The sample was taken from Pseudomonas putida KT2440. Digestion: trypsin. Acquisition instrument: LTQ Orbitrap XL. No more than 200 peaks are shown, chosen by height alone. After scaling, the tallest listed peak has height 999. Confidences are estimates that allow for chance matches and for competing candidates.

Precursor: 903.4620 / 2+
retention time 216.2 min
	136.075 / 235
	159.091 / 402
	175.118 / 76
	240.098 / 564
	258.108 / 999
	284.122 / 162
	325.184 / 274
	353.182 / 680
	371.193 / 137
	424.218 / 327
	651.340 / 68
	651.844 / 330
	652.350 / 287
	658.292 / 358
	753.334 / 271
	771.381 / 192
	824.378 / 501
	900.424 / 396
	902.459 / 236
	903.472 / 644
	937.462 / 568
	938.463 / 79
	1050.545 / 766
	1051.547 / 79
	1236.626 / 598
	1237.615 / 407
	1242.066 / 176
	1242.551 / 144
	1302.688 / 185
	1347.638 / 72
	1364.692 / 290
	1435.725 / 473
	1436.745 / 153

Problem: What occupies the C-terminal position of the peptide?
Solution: That is lysine (K).

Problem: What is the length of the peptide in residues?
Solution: It contains 15 residues.

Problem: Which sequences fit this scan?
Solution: EQIAQWLLANETFDK
Probability: 0.90
Alternatives: none in contention

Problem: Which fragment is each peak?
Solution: 159.091 (imm. W) | 240.098 (b(2)-H2O) | 258.108 (b(2)) | 353.182 (b(3)-H2O) | 371.193 (b(3)) | 424.218 (b(4)-H2O) | 753.334 (y(6)) | 824.378 (y(7)) | 937.462 (y(8)) | 938.463 (y(8) iso1) | 1050.545 (y(9)) | 1051.547 (y(9) iso1) | 1236.626 (y(10)) | 1364.692 (y(11)) | 1435.725 (y(12))

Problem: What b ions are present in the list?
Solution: b2 and b3.

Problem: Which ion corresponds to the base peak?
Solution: The peak at m/z 258.108 belongs to b(2), i.e. the first 2 residues (EQ), charge 1+.

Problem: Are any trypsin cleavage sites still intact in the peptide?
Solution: Missed sites: 0.